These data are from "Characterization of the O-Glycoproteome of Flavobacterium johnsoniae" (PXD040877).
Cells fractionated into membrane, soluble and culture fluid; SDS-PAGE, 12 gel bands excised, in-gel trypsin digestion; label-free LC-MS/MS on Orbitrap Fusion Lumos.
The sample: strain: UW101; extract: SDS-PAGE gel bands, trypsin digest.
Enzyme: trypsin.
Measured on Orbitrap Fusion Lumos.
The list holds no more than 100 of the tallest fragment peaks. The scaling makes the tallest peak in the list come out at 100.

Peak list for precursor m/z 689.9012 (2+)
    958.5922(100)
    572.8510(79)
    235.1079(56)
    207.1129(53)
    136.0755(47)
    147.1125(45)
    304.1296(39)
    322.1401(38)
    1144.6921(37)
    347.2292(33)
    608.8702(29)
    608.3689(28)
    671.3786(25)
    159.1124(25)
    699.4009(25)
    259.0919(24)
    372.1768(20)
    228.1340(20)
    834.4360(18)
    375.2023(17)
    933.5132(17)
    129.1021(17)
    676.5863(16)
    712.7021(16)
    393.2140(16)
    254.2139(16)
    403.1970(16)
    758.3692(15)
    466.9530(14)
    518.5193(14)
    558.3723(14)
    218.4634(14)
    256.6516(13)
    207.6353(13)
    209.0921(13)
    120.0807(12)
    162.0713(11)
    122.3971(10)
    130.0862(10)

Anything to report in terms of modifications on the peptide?
Modifications to report: none.

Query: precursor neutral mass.
The value is 1377.788 Da, the product of (m/z − 1.00728) and 2.

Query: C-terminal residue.
Lysine (K)

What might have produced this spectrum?
YASVGDKIVVSIK (0.99)

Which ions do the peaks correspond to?
ion	m/z
y(1)+	147.1125
y(3)+	347.2292
y(9)+	958.5922
y(11)+	1144.6921
y(11)++	572.8510
y(12)++	608.3689
b(2)+	235.1079
b(3)+	322.1401
b(8)+	834.4360
b(9)+	933.5132
y(1)-H2O+	129.1021
y(1)-NH3+	130.0862
b(3)-H2O+	304.1296
b(4)-H2O+	403.1970
a(2)+	207.1129
immonium Y	136.0755
y(12)++ isotope	608.8702

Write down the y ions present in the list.
y1, y3, y9, y11 and y12.

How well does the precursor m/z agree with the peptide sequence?
The theoretical m/z is 689.9007, which gives an error of +0.8 ppm.